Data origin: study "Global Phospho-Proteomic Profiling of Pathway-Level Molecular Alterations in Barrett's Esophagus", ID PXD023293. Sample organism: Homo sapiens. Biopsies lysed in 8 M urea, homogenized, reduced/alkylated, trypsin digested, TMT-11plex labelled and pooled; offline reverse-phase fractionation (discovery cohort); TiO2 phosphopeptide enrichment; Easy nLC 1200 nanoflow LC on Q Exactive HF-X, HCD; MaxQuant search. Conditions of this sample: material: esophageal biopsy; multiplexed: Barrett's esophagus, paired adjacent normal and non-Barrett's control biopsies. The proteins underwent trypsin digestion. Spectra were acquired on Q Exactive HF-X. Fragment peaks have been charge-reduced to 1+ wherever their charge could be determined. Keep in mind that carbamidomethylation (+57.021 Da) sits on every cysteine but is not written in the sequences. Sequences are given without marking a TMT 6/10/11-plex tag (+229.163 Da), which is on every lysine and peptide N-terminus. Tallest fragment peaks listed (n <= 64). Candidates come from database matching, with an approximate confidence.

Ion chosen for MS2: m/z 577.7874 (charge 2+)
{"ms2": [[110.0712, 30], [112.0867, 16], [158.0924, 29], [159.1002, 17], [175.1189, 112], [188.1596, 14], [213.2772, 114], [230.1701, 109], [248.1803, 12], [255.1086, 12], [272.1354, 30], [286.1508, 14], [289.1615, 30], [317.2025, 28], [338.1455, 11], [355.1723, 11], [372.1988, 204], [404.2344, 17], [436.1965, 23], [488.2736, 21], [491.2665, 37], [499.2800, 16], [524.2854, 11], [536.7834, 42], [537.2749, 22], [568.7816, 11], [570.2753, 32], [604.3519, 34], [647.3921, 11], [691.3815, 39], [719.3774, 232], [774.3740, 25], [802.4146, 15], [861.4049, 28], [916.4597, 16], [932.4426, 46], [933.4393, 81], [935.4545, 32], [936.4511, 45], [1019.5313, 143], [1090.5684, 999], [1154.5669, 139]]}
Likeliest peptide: SSSLDM[Oxidation]NR 0.99
Formula: C42[13C]4H80N13[15N]O18S
Calculated mass: 1153.5600 Da
Explained intensity: 39%
Bonds covered: 7 of 7
Source protein: RalBP1-associated Eps domain-containing protein 1 (REPS1, Q96D71)
Protein's organism: Homo sapiens
Order not shown by the fragments: none
What each peak is:
* 175.12 = y1
* 289.16 = y2
* 436.20 = y3
* 317.20 = b1
* 404.23 = b2
* 491.27 = b3
* 604.35 = b4
* 719.38 = b5
* 158.09 = y1-NH3
* 272.14 = y2-NH3
* 372.20 = y3-CH4SO
* 774.37 = y7-CH4SO
* 802.41 = b6-CH4SO
* 916.46 = b7-CH4SO
* 691.38 = a5
* 568.78 = precursor-H2O²⁺
* 1154.57 = precursor
* 112.09 = imm(R-NH3)
* 230.17 = cleaved tag